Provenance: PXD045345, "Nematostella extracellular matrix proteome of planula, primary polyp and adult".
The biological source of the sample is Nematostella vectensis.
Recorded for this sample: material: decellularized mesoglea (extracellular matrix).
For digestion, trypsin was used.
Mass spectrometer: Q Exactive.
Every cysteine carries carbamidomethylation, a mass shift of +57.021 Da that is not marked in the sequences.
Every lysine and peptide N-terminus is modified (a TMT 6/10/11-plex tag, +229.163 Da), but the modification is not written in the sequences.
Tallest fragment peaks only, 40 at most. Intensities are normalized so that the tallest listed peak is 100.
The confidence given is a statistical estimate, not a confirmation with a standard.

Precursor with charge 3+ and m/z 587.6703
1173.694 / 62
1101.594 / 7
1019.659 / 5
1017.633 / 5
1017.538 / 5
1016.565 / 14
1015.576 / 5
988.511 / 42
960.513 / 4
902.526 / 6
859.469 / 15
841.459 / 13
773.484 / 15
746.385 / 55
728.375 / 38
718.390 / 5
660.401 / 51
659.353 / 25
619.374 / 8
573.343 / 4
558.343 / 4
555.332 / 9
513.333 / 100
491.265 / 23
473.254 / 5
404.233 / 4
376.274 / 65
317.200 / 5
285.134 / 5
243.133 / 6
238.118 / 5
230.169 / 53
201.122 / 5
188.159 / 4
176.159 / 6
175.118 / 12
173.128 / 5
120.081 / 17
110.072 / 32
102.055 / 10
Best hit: SSSPASLEIFHK
P(correct): 0.99
PTMs: only the fixed ones
Chemical formula: C74[13C]8H131N17[15N]2O23
Matched intensity: 81%
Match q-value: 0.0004
Protein: Microspherule protein N-terminal domain-containing protein (NEMVEDRAFT_v1g223044, A7T6K4)
Species: Nematostella vectensis
Observed mass: 1759.989 Da
Residues whose order the peaks leave open: P4-A5
Peak labels:
1173.694 / 62 (?)
1101.594 / 7 (b9)
1019.659 / 5 (?)
1017.633 / 5 (?)
1017.538 / 5 (?)
1016.565 / 14 (?)
1015.576 / 5 (?)
988.511 / 42 (b8)
960.513 / 4 (a8)
902.526 / 6 (y5)
859.469 / 15 (b7)
841.459 / 13 (b7-H2O)
773.484 / 15 (y4)
746.385 / 55 (b6)
728.375 / 38 (b6-H2O)
718.390 / 5 (a6)
660.401 / 51 (y3)
659.353 / 25 (b5)
619.374 / 8 (?)
573.343 / 4 (?)
558.343 / 4 (?)
555.332 / 9 (?)
513.333 / 100 (y2)
491.265 / 23 (b3)
473.254 / 5 (b3-H2O)
404.233 / 4 (b2)
376.274 / 65 (y1)
317.200 / 5 (b1)
285.134 / 5 (int. FH)
243.133 / 6 (int. LE)
238.118 / 5 (?)
230.169 / 53 (tag ion)
201.122 / 5 (int. SL)
188.159 / 4 (?)
176.159 / 6 (?)
175.118 / 12 (?)
173.128 / 5 (int. SL-CO)
120.081 / 17 (imm F)
110.072 / 32 (imm H)
102.055 / 10 (imm E)